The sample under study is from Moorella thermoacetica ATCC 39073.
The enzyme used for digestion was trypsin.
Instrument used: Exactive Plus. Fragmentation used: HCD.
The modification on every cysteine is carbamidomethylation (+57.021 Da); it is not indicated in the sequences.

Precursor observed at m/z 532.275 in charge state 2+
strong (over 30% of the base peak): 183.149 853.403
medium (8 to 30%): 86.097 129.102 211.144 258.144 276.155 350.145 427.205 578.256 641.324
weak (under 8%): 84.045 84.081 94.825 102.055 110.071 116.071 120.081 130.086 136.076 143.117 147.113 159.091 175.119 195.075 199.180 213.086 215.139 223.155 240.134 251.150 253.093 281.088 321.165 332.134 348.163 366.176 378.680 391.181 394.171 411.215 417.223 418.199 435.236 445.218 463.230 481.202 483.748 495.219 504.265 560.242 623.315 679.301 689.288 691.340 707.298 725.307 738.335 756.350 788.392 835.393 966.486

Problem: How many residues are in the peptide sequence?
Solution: Residue count: 9.

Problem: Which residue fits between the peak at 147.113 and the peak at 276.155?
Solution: The two peaks differ by 129.042; this matches glutamate (E), residue mass 129.043.

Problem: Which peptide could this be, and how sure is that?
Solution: PLPDHIDEK
Probability correct: 0.99
Next best: none close

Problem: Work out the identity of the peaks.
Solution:
* 84.045 = E-H2O immonium
* 84.081 = K-NH3 immonium
* 86.097 = L/I immonium
* 102.055 = E immonium
* 110.071 = H immonium
* 129.102 = y_1-H2O
* 130.086 = y_1-NH3
* 147.113 = y_1
* 183.149 = a_2
* 211.144 = b_2
* 213.086 = internal PD
* 223.155 = internal HI-CO
* 251.150 = internal HI
* 253.093 = internal DH
* 258.144 = y_2-H2O
* 276.155 = y_2
* 321.165 = y_5(2+)
* 350.145 = internal PDH
* 366.176 = internal DHI
* 378.680 = y_6(2+)
* 391.181 = y_3
* 418.199 = y_7-H2O(2+)
* 427.205 = y_7(2+)
* 463.230 = internal LPDH
* 481.202 = internal DHID
* 483.748 = y_8(2+)
* 495.219 = internal HIDE
* 504.265 = y_4
* 578.256 = internal PDHID
* 623.315 = y_5-H2O
* 641.324 = y_5
* 707.298 = internal PDHIDE
* 738.335 = y_6-H2O
* 756.350 = y_6
* 788.392 = b_7
* 835.393 = y_7-H2O
* 853.403 = y_7
* 966.486 = y_8

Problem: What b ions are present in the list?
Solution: b2 and b7.

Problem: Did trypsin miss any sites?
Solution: None.

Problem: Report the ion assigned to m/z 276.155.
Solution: The m/z 276.155 peak is y_2, meaning the last 2 residues (EK), charge 1+.